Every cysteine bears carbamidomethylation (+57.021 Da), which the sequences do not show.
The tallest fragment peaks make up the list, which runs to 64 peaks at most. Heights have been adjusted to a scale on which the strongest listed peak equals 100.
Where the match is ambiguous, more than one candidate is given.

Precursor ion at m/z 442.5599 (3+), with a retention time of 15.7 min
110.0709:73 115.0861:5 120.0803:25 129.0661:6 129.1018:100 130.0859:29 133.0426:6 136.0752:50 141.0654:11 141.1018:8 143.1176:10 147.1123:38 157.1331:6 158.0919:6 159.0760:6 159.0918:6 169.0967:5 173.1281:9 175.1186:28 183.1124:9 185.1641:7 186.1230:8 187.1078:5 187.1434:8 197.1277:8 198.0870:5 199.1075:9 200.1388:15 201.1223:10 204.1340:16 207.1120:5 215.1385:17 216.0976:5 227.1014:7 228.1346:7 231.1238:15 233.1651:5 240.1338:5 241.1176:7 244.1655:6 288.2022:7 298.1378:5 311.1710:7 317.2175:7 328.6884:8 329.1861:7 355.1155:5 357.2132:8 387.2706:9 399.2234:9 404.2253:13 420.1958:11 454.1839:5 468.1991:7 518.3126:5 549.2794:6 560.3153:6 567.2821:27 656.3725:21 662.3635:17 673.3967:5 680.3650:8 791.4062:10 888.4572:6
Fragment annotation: no assignments
Candidate sequences: unassigned
Observed mass: 1324.658 Da

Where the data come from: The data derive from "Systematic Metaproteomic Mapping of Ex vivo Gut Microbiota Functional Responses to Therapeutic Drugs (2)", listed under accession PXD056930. Sample details: organism: human gut metagenome; material: feces (ex vivo cultured gut microbiota). enzyme=trypsin. The peptide ions were fragmented by HCD; the mass spectrometer was Orbitrap Exploris 480.